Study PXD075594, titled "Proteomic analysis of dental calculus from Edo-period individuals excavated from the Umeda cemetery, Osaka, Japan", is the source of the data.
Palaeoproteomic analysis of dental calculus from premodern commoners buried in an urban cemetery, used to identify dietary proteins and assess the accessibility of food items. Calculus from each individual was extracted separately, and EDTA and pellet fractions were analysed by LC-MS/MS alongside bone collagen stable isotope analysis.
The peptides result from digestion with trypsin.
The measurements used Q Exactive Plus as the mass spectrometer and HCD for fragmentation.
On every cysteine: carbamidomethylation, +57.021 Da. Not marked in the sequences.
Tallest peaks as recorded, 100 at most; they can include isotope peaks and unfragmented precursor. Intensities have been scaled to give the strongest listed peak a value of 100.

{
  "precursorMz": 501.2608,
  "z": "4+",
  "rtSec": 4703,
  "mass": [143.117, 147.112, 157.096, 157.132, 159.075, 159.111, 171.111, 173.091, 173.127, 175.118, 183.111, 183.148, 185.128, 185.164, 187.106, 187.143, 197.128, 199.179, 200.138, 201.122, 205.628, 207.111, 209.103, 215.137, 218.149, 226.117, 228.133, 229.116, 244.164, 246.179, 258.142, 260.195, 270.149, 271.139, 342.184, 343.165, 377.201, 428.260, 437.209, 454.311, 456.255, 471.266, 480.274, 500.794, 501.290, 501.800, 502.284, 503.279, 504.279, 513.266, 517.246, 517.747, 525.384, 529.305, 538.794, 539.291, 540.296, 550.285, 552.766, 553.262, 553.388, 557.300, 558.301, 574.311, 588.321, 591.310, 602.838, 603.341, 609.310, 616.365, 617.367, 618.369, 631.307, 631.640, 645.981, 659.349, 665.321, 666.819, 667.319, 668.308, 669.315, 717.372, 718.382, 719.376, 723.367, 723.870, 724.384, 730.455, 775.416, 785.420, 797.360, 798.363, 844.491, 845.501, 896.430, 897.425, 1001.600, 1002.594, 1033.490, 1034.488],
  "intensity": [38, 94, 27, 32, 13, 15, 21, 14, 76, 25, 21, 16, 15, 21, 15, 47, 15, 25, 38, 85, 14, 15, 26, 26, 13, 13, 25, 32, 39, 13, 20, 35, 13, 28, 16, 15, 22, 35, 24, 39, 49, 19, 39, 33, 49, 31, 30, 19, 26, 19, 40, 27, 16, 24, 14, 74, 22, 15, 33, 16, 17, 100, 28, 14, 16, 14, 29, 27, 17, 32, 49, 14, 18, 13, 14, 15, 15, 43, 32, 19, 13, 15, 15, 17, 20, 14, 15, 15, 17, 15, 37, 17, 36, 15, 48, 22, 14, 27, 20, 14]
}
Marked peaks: 147.112 y1 | 258.142 y2-H2O | 270.149 b5-H2O^2+ | 343.165 b3 | 377.201 y3 | 428.260 a4 | 437.209 internal-N(deam)IAH | 456.255 b4 | 517.246 y8^2+ | 517.747 y8^2+ 13C | 529.305 a5 | 539.291 b5-H2O | 540.296 b5-H2O 13C | 552.766 y9^2+ | 557.300 b5 | 558.301 b5 13C | 609.310 y10^2+ | 666.819 y11^2+ | 667.319 y11^2+ 13C | 723.367 y12^2+ | 723.870 y12^2+ 13C | 785.420 b7 | 797.360 y6 | 798.363 y6 13C | 896.430 y7 | 897.425 y7 13C | 1033.490 y8 | 1034.488 y8 13C
Leading candidate: ERGITIN(deam)IAHVEYQTEK (99%)
Mods: deamidation on N7
Precursor mass error: -1.3 ppm
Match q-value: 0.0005
Neutral mass: 2001.014 Da
Residues the ladder does not order: E1-G3, E12-Q14, T15-E16